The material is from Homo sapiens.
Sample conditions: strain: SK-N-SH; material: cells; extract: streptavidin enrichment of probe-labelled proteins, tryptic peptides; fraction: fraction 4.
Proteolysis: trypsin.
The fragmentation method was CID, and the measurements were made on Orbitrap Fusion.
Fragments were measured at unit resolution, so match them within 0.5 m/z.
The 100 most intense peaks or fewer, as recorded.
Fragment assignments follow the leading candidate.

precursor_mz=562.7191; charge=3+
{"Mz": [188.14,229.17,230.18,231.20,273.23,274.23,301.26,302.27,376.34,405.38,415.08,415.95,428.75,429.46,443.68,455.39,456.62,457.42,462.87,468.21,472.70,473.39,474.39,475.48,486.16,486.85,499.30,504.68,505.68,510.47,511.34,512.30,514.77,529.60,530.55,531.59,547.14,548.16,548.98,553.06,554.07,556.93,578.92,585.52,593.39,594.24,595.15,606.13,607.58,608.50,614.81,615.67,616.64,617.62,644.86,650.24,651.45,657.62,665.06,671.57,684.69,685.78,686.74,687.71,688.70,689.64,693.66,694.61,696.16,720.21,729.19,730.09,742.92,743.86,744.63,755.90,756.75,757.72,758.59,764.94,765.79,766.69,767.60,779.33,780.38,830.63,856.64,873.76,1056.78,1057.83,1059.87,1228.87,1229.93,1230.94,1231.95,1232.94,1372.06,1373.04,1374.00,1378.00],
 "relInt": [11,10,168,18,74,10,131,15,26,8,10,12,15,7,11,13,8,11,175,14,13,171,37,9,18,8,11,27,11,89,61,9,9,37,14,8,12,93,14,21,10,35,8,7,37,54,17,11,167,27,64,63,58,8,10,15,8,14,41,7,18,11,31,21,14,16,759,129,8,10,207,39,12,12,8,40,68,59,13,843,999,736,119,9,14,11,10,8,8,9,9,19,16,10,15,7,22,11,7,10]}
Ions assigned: 376.34 -> y1; 473.39 -> y2; 594.24 -> y4++; 693.66 -> y6++; 462.87 -> y6+++; 301.26 -> b1; 607.58 -> b5++; 273.23 -> a1; 556.93 -> p-H2O+++; 474.39 -> y2 M+1
Suggested sequence: (+229.16)-APTK(+229.16)K(+229.16)PK(+229.16), probability 0.99
Modifications: a TMT 6/10/11-plex tag on the N-terminus, a TMT 6/10/11-plex tag on K4, a TMT 6/10/11-plex tag on K5 and a TMT 6/10/11-plex tag on K7
Mass error: -1.2 ppm
Intensity explained: 25%
Bonds covered: 4 of 6
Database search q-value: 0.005